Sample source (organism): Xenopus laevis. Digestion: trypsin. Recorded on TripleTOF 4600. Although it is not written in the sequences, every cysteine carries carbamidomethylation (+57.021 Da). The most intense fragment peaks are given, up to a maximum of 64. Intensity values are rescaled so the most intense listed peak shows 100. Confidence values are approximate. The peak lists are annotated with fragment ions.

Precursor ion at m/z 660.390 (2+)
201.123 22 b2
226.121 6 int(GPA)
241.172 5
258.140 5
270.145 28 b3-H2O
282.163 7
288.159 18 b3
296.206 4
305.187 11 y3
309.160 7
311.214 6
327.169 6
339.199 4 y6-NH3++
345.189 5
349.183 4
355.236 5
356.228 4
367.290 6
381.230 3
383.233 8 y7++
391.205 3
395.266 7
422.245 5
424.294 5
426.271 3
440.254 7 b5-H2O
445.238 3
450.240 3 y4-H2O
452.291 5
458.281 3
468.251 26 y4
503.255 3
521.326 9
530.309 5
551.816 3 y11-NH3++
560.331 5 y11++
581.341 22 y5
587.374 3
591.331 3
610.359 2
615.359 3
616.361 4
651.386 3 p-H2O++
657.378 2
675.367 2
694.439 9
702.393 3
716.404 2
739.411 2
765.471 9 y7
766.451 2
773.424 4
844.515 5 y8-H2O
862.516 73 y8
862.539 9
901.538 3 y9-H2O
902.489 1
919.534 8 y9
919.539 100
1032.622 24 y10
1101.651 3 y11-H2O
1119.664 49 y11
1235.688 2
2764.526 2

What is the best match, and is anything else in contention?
{"SLSLGPALIYSAK": "secure, 99%"}

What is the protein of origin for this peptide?
Succinate dehydrogenase cytochrome b560 subunit, mitochondrial (sdhc.S, A0A974H6F9), residues 105 to 117; number of other genes with the same peptide: 2.

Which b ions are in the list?
b2 and b3.

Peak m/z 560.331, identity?
Peak m/z 560.331 -> y11++: the last 11 residues (SLGPALIYSAK), charge 2+.

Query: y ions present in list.
y3, y4, y5, y7, y8, y9, y10 and y11.